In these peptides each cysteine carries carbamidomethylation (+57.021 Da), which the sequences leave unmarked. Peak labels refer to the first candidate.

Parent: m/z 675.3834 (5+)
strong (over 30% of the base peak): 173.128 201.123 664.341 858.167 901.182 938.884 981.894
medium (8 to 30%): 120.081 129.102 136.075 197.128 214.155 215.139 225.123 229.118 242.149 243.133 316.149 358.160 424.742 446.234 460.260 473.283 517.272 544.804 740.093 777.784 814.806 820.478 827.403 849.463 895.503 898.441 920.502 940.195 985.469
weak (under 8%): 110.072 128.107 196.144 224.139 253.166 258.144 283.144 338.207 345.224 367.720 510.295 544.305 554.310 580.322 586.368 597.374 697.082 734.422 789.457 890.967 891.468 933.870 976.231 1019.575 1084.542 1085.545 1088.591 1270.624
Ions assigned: y3 (345.22), y4 (473.28), y5 (586.37), y13++ (789.46), y17+++ (697.08), y18+++ (740.09), y19+++ (777.78), y20+++ (820.48), y21+++ (858.17), y22+++ (901.18), y23+++ (938.88), y24+++ (981.89), y25+++ (1019.58), b2 (201.12), b3 (316.15), a2 (173.13), int LQ-CO (214.16), int LE-CO (215.14), int LE-H2O (225.12), int DL (229.12), int LQ (242.15), int LE (243.13), int DLE (358.16), Y immonium (136.08)
Rank 1: TVDLELELQIELLRETKRKYESVLQLGR at M+1 (high, 90%)
Mods: none; Intensity explained: 58%; Protein match: Arfaptin-2 (ARFIP2, P53365); Location: 121-148; Species: Homo sapiens; Precursor neutral mass: 3371.881 Da (M+1 peak); Order not fixed by the main ion series: T1-V2, L12-E15, T16-V23, L26-R28

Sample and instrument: The analysed material came from Homo sapiens. The digestion used trypsin. Fragmentation by HCD.